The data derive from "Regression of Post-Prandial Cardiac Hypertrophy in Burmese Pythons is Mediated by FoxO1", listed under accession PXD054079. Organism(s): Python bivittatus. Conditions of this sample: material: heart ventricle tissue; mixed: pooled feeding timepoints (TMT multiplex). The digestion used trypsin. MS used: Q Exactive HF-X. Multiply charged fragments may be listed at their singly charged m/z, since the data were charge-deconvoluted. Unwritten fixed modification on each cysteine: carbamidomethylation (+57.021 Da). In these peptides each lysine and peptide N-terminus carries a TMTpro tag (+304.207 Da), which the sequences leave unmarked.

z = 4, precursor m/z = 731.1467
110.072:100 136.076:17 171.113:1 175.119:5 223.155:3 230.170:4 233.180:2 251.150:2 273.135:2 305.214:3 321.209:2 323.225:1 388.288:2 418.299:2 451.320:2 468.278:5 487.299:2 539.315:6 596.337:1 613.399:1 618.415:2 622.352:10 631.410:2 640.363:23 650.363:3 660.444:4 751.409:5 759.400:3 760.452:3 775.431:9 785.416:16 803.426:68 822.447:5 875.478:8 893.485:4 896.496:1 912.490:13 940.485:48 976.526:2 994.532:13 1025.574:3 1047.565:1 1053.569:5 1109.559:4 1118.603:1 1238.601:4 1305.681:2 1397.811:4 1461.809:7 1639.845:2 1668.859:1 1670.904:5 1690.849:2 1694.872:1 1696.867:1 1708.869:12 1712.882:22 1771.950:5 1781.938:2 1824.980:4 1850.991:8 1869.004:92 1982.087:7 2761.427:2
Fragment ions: 110.072 immonium H, 136.076 immonium Y, 175.119 y1, 223.155 int HI-CO, 251.150 int HI, 305.214 cleaved tag, 468.278 b1, 487.299 y4, 539.315 b2, 613.399 int PTK-H2O, 622.352 b3-H2O, 631.410 int PTK, 640.363 b3, 650.363 y5, 751.409 y6, 760.452 int PTKE, 775.431 a4, 785.416 b4-H2O, 803.426 b4, 822.447 y7, 875.478 y8-H2O, 893.485 y8, 912.490 a5, 940.485 b5, 976.526 y9-H2O, 994.532 y9, 1025.574 a6, 1053.569 b6, 1109.559 y10, 1238.601 y11, 1670.904 y12, 1771.950 y13, 1850.991 y14-H2O, 1869.004 y14, 1982.087 y15
ID: YATYHIPTKEDTAATYAQLR
Posterior probability: 99%
Calculated mass: 2920.5580 Da
Explained intensity: 84%
Protein: Titin (TTN, A0A9F5I8Y1)
Species: Python bivittatus